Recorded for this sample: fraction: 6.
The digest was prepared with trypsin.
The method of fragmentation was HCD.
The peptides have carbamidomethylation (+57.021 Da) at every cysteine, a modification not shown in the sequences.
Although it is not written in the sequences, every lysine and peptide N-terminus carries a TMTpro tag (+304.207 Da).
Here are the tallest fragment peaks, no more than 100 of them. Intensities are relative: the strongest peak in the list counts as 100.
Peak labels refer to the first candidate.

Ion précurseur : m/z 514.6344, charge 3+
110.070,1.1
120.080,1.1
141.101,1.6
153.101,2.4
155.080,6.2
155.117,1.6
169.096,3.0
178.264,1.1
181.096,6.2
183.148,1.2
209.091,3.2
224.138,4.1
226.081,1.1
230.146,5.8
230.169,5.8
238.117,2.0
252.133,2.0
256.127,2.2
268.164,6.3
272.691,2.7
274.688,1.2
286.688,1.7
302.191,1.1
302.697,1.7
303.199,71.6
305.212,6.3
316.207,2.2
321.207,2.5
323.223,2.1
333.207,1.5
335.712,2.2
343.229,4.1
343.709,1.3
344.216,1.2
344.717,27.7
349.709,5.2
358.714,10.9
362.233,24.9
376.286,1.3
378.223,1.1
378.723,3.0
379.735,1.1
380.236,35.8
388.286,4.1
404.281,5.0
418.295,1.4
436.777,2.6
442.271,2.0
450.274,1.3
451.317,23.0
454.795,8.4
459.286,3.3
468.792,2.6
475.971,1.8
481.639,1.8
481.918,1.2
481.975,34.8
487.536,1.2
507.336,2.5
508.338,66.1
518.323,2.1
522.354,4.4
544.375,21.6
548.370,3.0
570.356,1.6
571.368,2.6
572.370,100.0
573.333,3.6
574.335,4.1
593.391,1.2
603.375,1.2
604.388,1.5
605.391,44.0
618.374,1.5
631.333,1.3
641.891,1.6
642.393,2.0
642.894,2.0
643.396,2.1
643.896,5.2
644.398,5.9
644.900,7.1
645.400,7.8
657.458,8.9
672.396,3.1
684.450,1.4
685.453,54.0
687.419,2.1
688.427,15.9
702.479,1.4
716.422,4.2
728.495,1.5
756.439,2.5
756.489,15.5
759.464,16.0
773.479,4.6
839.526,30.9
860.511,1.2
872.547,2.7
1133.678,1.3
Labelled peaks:
155.080,int PG
303.199,y3++
305.212,tag ion
344.717,y4-H3PO4++
362.233,b1
380.236,y5-H3PO4++
436.777,y6-H3PO4++
451.317,y1
459.286,b2
481.975,parent-H3PO4+++
508.338,y2
544.375,a3
572.370,b3
605.391,y3
657.458,a4
685.453,b4
688.427,y4-H3PO4
728.495,a5
756.489,b5
759.464,y5-H3PO4
839.526,b6-H3PO4
872.547,y6-H3PO4
Putative peptide: GPILAT[+79.9663]PGK, 0.99
Modifications: phosphorylation on T6
Molecular formula: C55[13C]14H119N12[15N]4O20P
Calculated mass: 1540.8875 Da
Backbone bonds with an ion: 8 of 8
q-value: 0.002